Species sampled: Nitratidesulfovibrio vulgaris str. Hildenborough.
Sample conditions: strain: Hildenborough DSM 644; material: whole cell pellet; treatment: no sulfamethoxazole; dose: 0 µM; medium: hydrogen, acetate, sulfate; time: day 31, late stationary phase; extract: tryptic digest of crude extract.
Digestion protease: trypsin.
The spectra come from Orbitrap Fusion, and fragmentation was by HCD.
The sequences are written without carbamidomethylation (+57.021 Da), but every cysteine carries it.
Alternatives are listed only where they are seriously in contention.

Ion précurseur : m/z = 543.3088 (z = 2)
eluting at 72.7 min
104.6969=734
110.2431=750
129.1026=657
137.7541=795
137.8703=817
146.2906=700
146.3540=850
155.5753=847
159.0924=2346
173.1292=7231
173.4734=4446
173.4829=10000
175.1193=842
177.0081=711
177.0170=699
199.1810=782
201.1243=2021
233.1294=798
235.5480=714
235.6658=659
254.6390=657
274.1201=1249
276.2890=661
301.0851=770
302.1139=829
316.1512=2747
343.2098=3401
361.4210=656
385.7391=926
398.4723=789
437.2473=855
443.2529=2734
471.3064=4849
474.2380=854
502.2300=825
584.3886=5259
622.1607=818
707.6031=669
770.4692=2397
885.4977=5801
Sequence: SLDWIKPAR
Posterior probability: 0.99
Alternative assignments: none in contention
Mods: none
Monoisotopic mass: 1084.6029 Da
Precursor error: +0.1 ppm
Bonds covered: 6 of 8
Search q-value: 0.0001
Organism: Nitratidesulfovibrio vulgaris
Neutral mass: 1084.603 Da
Stretches of unproven order: S1-L2, P7-A8
Fragment matches: 175.1193 (y1); 343.2098 (y3); 471.3064 (y4); 584.3886 (y5); 770.4692 (y6); 385.7391 (y6^2); 885.4977 (y7); 443.2529 (y7^2); 201.1243 (b2); 316.1512 (b3); 502.2300 (b4); 173.1292 (a2); 474.2380 (a4); 274.1201 (internal-DW-CO); 302.1139 (internal-DW); 159.0924 (W immonium)